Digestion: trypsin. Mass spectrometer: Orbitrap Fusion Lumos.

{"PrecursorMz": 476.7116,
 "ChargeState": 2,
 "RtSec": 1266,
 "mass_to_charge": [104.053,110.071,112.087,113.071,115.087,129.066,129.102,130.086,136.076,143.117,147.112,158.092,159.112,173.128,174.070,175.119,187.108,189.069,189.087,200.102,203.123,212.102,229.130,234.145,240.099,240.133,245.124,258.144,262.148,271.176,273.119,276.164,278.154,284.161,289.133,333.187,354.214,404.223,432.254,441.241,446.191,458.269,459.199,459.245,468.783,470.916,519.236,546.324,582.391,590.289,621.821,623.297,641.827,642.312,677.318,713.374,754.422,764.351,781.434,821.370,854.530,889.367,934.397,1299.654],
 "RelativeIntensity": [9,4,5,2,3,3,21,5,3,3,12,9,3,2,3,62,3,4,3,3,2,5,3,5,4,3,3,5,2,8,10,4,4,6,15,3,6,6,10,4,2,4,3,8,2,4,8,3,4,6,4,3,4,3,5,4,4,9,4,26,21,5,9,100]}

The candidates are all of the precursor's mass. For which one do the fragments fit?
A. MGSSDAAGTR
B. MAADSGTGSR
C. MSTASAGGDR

Result: A, MGSSDAAGTR.

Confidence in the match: very high
Fragment assignments:
175.119  y1
276.164  y2
333.187  y3
404.223  y4
590.289  y6
677.318  y7
764.351  y8
821.370  y9
189.069  b2
158.092  y1-NH3
229.130  y5-H2O++
200.102  int AAG
104.053  M immonium
112.087  R-NH3 immonium